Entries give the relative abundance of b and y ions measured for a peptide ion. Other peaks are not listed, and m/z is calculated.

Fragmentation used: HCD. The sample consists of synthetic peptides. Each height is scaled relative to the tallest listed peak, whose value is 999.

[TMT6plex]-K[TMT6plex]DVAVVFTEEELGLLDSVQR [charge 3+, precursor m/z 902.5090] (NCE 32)
1734.891 = 20 y15
1635.822 = 70 y14
1488.754 = 110 y13
1447.856 = 10 b9
1387.706 = 110 y12
1258.664 = 160 y11
1217.766 = 70 b7
1129.621 = 180 y10
1109.125 = 50 b16²⁺
1070.697 = 150 b6
1051.611 = 30 b15²⁺
1000.579 = 290 y9
995.069 = 90 b14²⁺
971.629 = 150 b5
938.527 = 300 b13²⁺
910.016 = 280 b12²⁺
887.495 = 759 y8
872.561 = 70 b4
853.474 = 809 b11²⁺
830.473 = 170 y7
801.523 = 30 b3
788.953 = 519 b10²⁺
724.432 = 320 b9²⁺
717.389 = 260 y6
702.455 = 60 b2
659.910 = 290 b8²⁺
609.387 = 519 b7²⁺
604.305 = 220 y5
587.428 = 20 b1
535.852 = 999 b6²⁺
489.278 = 300 y4
486.318 = 749 b5²⁺
436.784 = 270 b4²⁺
402.246 = 20 y3
401.265 = 100 b3²⁺
351.731 = 210 b2²⁺
303.178 = 50 y2
175.119 = 70 y1

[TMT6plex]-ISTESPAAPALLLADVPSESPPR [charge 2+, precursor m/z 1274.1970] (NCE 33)
1888.017 = 40 y19
1800.985 = 100 y18
1779.010 = 30 b16
1703.933 = 20 y17
1679.942 = 130 b15
1632.896 = 40 y16
1564.915 = 20 b14
1561.858 = 280 y15
1493.878 = 40 b13
1464.806 = 10 y14
1393.769 = 30 y13
1380.794 = 60 b12
1280.684 = 80 y12
1267.710 = 80 b11
1167.600 = 100 y11
1154.625 = 60 b10
1054.516 = 110 y10
986.536 = 699 b8
983.479 = 90 y9
915.498 = 320 b7
900.996 = 10 y18²⁺
868.452 = 999 y8
844.461 = 30 b6
781.433 = 10 y15²⁺
769.384 = 410 y7
747.409 = 729 b5
672.331 = 30 y6
660.377 = 579 b4
585.299 = 20 y5
531.334 = 140 b3
456.257 = 350 y4
430.286 = 170 b2
369.224 = 200 y3
343.254 = 370 b1
272.172 = 20 y2
175.119 = 30 y1

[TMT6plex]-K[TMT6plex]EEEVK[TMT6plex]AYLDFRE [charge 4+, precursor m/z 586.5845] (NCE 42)
1073.624 = 20 b5
974.556 = 30 b4
913.441 = 40 y7
845.513 = 10 b3
842.404 = 20 y6
832.995 = 20 b8²⁺
814.430 = 10 y11²⁺
751.463 = 10 b7²⁺
749.909 = 10 y10²⁺
716.471 = 20 b2
685.388 = 20 y9²⁺
680.726 = 20 b11³⁺
679.341 = 20 y5
635.853 = 10 y8²⁺
631.703 = 340 b10³⁺
593.360 = 30 b9³⁺
566.257 = 30 y4
555.666 = 110 b8³⁺
537.316 = 40 b5²⁺
501.311 = 140 b7³⁺
487.782 = 170 b4²⁺
477.632 = 100 b6³⁺
457.261 = 10 y9³⁺
451.230 = 999 y3
423.260 = 90 b3²⁺
358.739 = 100 b2²⁺
294.218 = 60 b1²⁺
148.060 = 40 y1